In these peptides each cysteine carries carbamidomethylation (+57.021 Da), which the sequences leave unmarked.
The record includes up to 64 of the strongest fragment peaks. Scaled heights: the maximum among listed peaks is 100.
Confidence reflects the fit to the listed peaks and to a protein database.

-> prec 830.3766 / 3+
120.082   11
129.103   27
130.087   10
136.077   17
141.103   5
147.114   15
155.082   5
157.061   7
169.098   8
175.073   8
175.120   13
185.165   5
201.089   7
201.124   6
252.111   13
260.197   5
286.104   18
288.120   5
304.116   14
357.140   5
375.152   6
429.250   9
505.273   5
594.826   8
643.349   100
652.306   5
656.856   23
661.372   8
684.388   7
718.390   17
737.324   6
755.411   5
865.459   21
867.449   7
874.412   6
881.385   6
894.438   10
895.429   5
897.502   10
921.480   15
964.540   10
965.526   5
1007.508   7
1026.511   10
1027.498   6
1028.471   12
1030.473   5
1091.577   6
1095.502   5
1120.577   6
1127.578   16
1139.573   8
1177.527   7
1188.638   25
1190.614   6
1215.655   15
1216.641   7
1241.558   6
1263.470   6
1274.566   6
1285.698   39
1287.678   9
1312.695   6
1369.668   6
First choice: S[+27.9949]FHSM[+15.9949]AADEENVYVFGGVSATAR
ID confidence: outside chance
Also possible: SFHS[+27.9949]M[+15.9949]AADEENVYVFGGVSATAR, outside chance; [+27.9949]-SFHSM[+15.9949]AADEENVYVFGGVSATAR, outside chance
Positional isomers that this scan does not fully resolve.
Precursor neutral mass: 2488.108 Da
Fragment ions for the first candidate:
120.082   11 = F immonium
129.103   27 = ?
130.087   10 = ?
136.077   17 = Y immonium
141.103   5 = ?
147.114   15 = ?
155.082   5 = ?
157.061   7 = ?
169.098   8 = ?
175.073   8 = ?
175.120   13 = y1+
185.165   5 = ?
201.089   7 = ?
201.124   6 = ?
252.111   13 = ?
260.197   5 = ?
286.104   18 = ?
288.120   5 = ?
304.116   14 = ?
357.140   5 = ?
375.152   6 = ?
429.250   9 = ?
505.273   5 = y5+
594.826   8 = ?
643.349   100 = y7-H2O+
652.306   5 = ?
656.856   23 = ?
661.372   8 = y7+
684.388   7 = ?
718.390   17 = y8+
737.324   6 = ?
755.411   5 = ?
865.459   21 = y9+
867.449   7 = ?
874.412   6 = ?
881.385   6 = ?
894.438   10 = ?
895.429   5 = ?
897.502   10 = ?
921.480   15 = ?
964.540   10 = y10+
965.526   5 = ?
1007.508   7 = ?
1026.511   10 = ?
1027.498   6 = ?
1028.471   12 = ?
1030.473   5 = ?
1091.577   6 = ?
1095.502   5 = ?
1120.577   6 = ?
1127.578   16 = y11+
1139.573   8 = ?
1177.527   7 = ?
1188.638   25 = ?
1190.614   6 = ?
1215.655   15 = ?
1216.641   7 = ?
1241.558   6 = ?
1263.470   6 = b11+
1274.566   6 = ?
1285.698   39 = ?
1287.678   9 = ?
1312.695   6 = ?
1369.668   6 = ?

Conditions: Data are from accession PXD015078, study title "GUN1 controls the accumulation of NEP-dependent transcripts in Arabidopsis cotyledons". The specimen is from Arabidopsis thaliana. Soluble proteins from ground 6 DAS seedlings in HEPES buffer, short SDS-PAGE, in-gel trypsin digestion; nanoLC on a 40 cm C18 column, 60 min gradient, Q Exactive HF DDA (top 30). Recorded for this sample: strain: Col-0; genotype: wild type; material: seedlings (cotyledons); treatment: lincomycin; time: 6 days after sowing; extract: soluble protein fraction. The protease here was trypsin.